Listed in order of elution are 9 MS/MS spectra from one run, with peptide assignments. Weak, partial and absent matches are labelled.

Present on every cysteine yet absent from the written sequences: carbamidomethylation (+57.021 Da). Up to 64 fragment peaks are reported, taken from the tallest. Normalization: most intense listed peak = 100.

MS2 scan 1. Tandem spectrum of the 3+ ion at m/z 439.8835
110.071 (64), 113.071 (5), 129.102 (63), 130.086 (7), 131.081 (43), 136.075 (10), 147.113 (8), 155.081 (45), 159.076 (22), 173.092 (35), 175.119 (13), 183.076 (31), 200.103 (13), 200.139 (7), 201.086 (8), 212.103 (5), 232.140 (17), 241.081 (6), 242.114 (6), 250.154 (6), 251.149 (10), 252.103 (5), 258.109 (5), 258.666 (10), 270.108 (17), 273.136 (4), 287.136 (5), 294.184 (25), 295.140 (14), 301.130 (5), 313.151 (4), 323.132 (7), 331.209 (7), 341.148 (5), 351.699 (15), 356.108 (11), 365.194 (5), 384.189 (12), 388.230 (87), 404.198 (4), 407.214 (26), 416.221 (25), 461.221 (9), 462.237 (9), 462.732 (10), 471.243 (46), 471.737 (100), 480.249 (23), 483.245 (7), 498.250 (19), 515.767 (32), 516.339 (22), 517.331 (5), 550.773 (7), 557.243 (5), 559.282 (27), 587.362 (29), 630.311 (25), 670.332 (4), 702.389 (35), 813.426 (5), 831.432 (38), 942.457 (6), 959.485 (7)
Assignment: EASAQEDAKGVGR, firm, 99%
Fragment annotation: internal AS-CO (131.081), internal AS (159.076), a2 (173.092), y1 (175.119), b2-H2O (183.076), internal AQ (200.103), internal AK (200.139), b2 (201.086), y2 (232.140), y5-NH3 2+ (250.154), internal QE (258.109), y5 2+ (258.666), b3-H2O (270.108), internal SAQ (287.136), y6 2+ (294.184), y3 (331.209), b4-H2O (341.148), y7 2+ (351.699), y4 (388.230), y8-H2O 2+ (407.214), y8 2+ (416.221), y9-H2O 2+ (471.243), y9-NH3 2+ (471.737), y9 2+ (480.249), y10 2+ (515.767), y11-NH3 2+ (550.773), y11 2+ (559.282), y6 (587.362), y7 (702.389), y8-H2O (813.426), y8 (831.432), y9-NH3 (942.457), y9 (959.485)

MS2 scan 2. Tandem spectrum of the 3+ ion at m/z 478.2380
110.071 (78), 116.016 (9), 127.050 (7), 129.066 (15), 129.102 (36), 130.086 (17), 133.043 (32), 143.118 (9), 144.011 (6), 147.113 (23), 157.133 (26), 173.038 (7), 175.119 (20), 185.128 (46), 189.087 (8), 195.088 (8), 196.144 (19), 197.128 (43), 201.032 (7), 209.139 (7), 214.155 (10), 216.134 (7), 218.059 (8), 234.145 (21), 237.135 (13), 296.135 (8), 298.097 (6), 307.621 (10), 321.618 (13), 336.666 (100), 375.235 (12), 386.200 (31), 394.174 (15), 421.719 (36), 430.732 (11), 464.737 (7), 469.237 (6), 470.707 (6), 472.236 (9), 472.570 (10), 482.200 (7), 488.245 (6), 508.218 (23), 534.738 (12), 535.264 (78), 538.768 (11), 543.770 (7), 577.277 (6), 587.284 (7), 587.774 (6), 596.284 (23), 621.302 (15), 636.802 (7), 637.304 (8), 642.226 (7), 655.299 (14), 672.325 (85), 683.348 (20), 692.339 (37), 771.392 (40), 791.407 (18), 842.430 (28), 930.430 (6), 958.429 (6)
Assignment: QIDTDNDRQLSK, good, 90%
Fragment annotation: y1-H2O (129.102), y1-NH3 (130.086), y1 (147.113), a2 (214.155), y2-H2O (216.134), y2 (234.145), y7 2+ (430.732), b8-H2O 2+ (470.707), precursor-H2O 3+ (472.236), precursor-H2O 3+ M+1 (472.570), y8 2+ (488.245), b9-H2O 2+ (534.738), y9 2+ (538.768), y10-NH3 2+ (587.774), y10 2+ (596.284), a8 (930.430), b8 (958.429)
Probable second peptide in the scan: CGETGHVAINCSK, charge 3, m/z 478.22; its peaks: b2 (218.059), y3 (394.174), y4 (508.218), y5 (621.302), b6 (642.226), y6 (692.339), y7 (791.407)

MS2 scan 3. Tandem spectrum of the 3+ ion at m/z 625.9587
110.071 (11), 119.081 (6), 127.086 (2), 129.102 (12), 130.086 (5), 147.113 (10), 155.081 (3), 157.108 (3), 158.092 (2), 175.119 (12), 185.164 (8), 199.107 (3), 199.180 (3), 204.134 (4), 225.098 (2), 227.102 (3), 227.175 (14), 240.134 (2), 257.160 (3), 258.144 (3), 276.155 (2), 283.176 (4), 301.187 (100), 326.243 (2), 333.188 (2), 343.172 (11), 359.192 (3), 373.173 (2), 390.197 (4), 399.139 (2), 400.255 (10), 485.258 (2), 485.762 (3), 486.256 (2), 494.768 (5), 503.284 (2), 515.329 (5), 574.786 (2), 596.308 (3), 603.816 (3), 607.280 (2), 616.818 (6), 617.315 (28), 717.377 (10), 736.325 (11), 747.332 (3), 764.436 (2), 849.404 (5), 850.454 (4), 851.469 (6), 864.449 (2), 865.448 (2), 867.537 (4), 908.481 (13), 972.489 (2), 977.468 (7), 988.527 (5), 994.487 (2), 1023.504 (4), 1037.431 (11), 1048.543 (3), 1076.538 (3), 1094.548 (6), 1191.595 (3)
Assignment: EALKCDSEPEPGSLSEK, tentative, 60%
Fragment annotation: y1-H2O (129.102), y1-NH3 (130.086), y1 (147.113), y2-H2O (258.144), y2 (276.155), y7 2+ (359.192), y7 (717.377)
Probable second peptide in the scan: RADTYELQVR, charge 2, m/z 625.83; its peaks: y1 (175.119), b3 (343.172), y4 (515.329), b5 (607.280), b6 (736.325), y7 (908.481), b8 (977.468), y8 (1023.504), b9 (1076.538), y9 (1094.548)

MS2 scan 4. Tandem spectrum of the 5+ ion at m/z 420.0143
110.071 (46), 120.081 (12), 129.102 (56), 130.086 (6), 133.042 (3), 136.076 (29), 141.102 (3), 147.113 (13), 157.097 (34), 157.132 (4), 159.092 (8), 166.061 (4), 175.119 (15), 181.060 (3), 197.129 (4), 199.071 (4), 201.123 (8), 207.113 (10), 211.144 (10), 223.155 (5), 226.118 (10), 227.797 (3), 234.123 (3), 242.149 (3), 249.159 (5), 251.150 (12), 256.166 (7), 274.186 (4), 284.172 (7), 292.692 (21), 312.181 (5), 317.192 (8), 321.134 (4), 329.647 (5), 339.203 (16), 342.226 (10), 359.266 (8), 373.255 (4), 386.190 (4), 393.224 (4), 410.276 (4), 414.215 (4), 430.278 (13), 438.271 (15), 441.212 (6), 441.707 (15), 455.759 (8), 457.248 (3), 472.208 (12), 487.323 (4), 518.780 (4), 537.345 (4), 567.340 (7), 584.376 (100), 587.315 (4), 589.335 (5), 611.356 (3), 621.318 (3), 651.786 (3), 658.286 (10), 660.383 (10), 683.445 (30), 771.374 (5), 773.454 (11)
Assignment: CDLHAVNIHGDSPLHIAAR, good, 90%
Fragment annotation: imm H (110.071), a1 (133.042), y1 (175.119), y5 2+ (284.172), y3 (317.192), y4 (430.278), y10 2+ (518.780), y5 (567.340), y11 2+ (587.315), b12-NH3 2+ (651.786)
Probable second peptide in the scan: GVVPQLVK, charge 2, m/z 420.27; its peaks: y1 (147.113), b2 (157.097), b3 (256.166), y3 (359.266), y4 (487.323), y5 (584.376), y6 (683.445)

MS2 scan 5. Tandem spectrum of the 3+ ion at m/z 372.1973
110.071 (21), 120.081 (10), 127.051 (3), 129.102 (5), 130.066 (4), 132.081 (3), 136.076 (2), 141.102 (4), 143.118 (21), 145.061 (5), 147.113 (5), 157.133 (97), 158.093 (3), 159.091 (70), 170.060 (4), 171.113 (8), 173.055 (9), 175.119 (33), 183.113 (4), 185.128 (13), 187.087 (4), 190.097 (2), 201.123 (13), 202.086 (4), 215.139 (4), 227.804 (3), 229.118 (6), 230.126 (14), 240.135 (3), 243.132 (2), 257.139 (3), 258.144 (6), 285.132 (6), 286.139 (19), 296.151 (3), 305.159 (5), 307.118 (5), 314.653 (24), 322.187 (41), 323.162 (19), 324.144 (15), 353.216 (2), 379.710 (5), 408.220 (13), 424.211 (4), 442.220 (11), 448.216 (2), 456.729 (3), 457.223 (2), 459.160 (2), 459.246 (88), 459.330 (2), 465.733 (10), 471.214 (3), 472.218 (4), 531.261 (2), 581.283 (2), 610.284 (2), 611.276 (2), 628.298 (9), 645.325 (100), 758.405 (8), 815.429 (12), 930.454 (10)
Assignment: ALDGLWHFR, firm, 99%
Fragment annotation: imm H (110.071), imm F (120.081), internal GL-CO (143.118), internal DG-CO (145.061), a2 (157.133), y1-NH3 (158.093), imm W (159.091), internal GL (171.113), internal DG (173.055), y1 (175.119), b2 (185.128), internal LD-CO (201.123), internal LD (229.118), y3 2+ (230.126), internal HF-CO (257.139), internal HF (285.132), internal LDG (286.139), internal WH-CO (296.151), y2-NH3 (305.159), y4-NH3 2+ (314.653), y2 (322.187), internal WH (324.144), y5 2+ (379.710), y6 2+ (408.220), y3-NH3 (442.220), y7-H2O 2+ (456.729), y7-NH3 2+ (457.223), y3 (459.246), y7 2+ (465.733), internal WHF (471.214), internal DGLW (472.218), y4-NH3 (628.298), y4 (645.325), y5 (758.405), y6 (815.429), y7 (930.454)

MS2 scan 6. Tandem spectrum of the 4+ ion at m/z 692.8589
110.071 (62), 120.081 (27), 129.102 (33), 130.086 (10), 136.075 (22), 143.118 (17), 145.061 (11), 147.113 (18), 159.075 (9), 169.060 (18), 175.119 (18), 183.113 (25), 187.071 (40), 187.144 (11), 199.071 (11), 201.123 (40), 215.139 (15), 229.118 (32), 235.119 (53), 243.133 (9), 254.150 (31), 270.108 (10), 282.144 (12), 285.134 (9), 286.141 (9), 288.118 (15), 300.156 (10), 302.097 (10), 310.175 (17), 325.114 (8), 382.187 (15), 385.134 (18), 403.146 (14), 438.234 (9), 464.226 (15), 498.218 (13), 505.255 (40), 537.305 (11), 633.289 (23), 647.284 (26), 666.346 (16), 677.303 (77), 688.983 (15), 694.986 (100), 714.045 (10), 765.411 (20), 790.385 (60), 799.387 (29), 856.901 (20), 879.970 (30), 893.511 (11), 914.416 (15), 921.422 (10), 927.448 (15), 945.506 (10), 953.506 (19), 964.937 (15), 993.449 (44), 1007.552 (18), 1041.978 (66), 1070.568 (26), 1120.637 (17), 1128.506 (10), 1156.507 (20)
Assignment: LDGETIPHFPANQEVLNKVEVQYK, firm, 99%
Fragment annotation: imm H (110.071), imm F (120.081), y1-H2O (129.102), y1-NH3 (130.086), imm Y (136.075), y1 (147.113), a2 (201.123), b2 (229.118), internal GET-H2O (270.108), b3 (286.141), internal GET (288.118), internal DGE (302.097), y2 (310.175), internal PHF (382.187), internal DGET (403.146), y3 (438.234), b5-H2O (498.218), y4 (537.305), y5 (666.346), y18 3+ (714.045), y6 (765.411), y15 2+ (879.970), y7 (893.511), y16 2+ (953.506), y8 (1007.552), y18 2+ (1070.568), y9 (1120.637)
Probable second peptide in the scan: EGIESGDPGTDDGRFYFHLGDAMQR, charge 4, m/z 693.31; its peaks: y1 (175.119), b2 (187.071), b3 (300.156), y4 (505.255), y6 (677.303), y7 (790.385), y8 (927.448)

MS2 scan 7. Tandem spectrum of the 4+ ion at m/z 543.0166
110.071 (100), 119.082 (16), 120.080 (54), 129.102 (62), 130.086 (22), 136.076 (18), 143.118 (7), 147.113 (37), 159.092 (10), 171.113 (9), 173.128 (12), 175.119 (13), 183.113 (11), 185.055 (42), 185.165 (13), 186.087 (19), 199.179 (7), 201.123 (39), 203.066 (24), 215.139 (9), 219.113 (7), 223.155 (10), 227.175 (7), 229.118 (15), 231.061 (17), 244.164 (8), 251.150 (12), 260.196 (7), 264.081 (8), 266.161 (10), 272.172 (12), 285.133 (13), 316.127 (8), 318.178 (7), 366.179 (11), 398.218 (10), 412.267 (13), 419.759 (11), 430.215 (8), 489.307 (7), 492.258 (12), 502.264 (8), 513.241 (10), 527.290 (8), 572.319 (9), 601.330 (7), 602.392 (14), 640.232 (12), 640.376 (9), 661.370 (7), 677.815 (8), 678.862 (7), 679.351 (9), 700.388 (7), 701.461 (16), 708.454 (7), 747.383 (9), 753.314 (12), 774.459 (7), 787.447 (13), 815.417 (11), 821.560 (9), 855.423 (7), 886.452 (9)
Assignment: DDGQLFHIDFGHFLDHKK, good, 90%
Fragment annotation: imm H (110.071), imm F (120.080), y1-H2O (129.102), y1-NH3 (130.086), y1 (147.113), a2 (203.066), b2 (231.061), internal HID (366.179), internal LFH (398.218), y3 (412.267), internal FHID (513.241), y4 (527.290), y5 (640.376), y11 2+ (678.862), y12 2+ (747.383), y6 (787.447)
Probable second peptide in the scan: DHADSNIVIMLVGNK, charge 3, m/z 542.61; its peaks: y3 (318.178), b6 (640.232), y6 (661.370), b7 (753.314)

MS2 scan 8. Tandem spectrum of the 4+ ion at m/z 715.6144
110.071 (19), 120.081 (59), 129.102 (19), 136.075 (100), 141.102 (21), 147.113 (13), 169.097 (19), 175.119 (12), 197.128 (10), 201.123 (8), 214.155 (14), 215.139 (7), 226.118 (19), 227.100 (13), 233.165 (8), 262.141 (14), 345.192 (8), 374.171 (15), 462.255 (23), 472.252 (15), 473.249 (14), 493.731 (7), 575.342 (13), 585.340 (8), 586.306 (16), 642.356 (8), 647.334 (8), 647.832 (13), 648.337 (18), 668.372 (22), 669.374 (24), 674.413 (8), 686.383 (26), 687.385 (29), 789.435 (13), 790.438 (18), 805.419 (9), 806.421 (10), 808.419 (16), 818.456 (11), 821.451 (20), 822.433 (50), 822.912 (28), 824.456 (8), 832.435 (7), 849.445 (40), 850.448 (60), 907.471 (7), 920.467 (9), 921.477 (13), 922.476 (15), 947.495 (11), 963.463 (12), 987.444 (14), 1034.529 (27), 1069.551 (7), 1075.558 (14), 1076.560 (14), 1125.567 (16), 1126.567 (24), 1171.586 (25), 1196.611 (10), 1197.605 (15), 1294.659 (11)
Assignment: QIFQEDKDLVPEFVHSEGLSCLIR, good, 90%
Fragment annotation: imm H (110.071), imm F (120.081), y1 (175.119), a2 (214.155), internal PEF (374.171), y12 3+ (473.249), b8-H2O 2+ (493.731), y7 (818.456), y8 (947.495), b8-NH3 (987.444), y9 (1034.529), y10 (1171.586)
Probable second peptide in the scan: VRTDITYPAGFMDVISIDK, charge 3, m/z 714.37; its peaks: y1 (147.113), y2 (262.141), y4 (462.255), b4 (472.252), y5 (575.342), b6 (686.383), y7 (789.435), b7 (849.445)

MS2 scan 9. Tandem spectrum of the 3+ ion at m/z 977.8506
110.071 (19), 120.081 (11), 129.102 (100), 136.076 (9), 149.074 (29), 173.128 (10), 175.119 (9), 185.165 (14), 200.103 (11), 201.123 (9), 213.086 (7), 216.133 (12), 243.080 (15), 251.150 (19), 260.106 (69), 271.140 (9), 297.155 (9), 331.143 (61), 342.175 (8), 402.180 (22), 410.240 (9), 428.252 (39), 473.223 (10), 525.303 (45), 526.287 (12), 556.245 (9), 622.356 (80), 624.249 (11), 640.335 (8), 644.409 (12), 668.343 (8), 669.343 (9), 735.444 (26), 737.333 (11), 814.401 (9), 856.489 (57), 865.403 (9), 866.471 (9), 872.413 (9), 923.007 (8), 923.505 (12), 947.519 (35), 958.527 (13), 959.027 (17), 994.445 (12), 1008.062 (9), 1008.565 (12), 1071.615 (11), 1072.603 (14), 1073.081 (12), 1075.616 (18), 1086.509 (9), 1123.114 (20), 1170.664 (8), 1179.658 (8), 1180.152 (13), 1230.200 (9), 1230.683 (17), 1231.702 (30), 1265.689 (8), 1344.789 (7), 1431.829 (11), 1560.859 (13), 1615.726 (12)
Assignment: MQAAATLTEVANGIESLGVKPDLPPPPSK, firm, 99%
Fragment annotation: y1-H2O (129.102), internal SL-CO (173.128), internal QA (200.103), internal SL (201.123), internal PD (213.086), y2-H2O (216.133), b2-NH3 (243.080), b2 (260.106), internal QAA (271.140), b3 (331.143), internal QAAA (342.175), b4 (402.180), y4-H2O (410.240), y4 (428.252), b5 (473.223), y5 (525.303), y6 (622.356), b7-H2O (669.343), y7 (735.444), y18 2+ (923.007), y18 2+ M+1 (923.505), y9 (947.519), y19 2+ (958.527), y19 2+ M+1 (959.027), y20 2+ (1008.062), y20 2+ M+1 (1008.565), y10 (1075.616), y22 2+ (1123.114), y23 2+ (1179.658), y23 2+ M+1 (1180.152), y12 (1231.702), y25 2+ (1265.689), y13 (1344.789), y14 (1431.829), y15 (1560.859)

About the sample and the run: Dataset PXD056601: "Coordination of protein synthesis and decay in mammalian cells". Species of origin: Mus musculus. enzyme=trypsin. These are HCD spectra acquired on Orbitrap Exploris 480.